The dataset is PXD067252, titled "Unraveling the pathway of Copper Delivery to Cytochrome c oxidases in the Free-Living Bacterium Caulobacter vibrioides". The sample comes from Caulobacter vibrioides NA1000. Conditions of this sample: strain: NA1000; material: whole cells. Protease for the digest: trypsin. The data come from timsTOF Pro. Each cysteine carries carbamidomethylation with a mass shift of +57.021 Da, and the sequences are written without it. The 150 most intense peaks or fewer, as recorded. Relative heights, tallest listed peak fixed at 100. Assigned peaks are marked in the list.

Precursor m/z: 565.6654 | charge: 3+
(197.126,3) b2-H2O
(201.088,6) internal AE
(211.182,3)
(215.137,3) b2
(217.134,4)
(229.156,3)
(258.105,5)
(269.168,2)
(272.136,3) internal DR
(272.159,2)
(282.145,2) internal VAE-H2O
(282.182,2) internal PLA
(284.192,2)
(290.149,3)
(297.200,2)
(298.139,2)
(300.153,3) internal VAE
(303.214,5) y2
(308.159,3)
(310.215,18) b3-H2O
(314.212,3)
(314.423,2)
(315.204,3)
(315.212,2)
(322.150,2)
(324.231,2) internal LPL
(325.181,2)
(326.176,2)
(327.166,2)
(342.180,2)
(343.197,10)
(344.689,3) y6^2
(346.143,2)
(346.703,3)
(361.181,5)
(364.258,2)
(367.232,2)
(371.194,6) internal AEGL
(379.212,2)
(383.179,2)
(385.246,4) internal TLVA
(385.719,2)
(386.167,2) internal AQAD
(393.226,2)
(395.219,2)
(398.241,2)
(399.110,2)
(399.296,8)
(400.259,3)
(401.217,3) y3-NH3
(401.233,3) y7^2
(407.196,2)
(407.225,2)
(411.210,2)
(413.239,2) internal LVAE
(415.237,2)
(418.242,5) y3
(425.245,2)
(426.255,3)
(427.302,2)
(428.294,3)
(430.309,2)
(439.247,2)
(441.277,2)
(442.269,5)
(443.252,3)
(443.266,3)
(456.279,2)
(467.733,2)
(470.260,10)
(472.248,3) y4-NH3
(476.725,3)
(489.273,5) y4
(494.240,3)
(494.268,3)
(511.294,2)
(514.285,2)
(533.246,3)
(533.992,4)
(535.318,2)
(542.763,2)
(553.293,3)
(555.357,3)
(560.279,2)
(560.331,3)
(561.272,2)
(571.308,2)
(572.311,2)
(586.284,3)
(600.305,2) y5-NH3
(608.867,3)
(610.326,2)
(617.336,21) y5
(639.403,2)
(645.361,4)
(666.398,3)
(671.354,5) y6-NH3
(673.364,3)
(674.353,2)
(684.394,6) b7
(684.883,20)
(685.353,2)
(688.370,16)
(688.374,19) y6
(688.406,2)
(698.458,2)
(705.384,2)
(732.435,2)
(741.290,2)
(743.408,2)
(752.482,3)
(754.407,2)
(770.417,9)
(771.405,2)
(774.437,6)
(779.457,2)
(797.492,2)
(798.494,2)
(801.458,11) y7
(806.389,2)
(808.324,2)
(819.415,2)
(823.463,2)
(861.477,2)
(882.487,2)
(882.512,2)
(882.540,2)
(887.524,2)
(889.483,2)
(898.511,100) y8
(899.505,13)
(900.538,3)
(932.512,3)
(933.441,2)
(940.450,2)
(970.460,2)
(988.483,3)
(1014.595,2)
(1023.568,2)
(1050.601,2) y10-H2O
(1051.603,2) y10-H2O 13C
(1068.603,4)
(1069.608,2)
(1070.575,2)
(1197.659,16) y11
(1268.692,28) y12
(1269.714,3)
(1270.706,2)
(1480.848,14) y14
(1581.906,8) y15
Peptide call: LTLVAEGLPLAQADRK, 99%
PTMs: none
Molecular formula: C75H131N21O23
Mass error: +1.0 ppm
Intensity explained: 47%
Backbone bonds with an ion: 12 of 15
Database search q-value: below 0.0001
Stretches of unproven order: L3-V4, E6-G7, R15-K16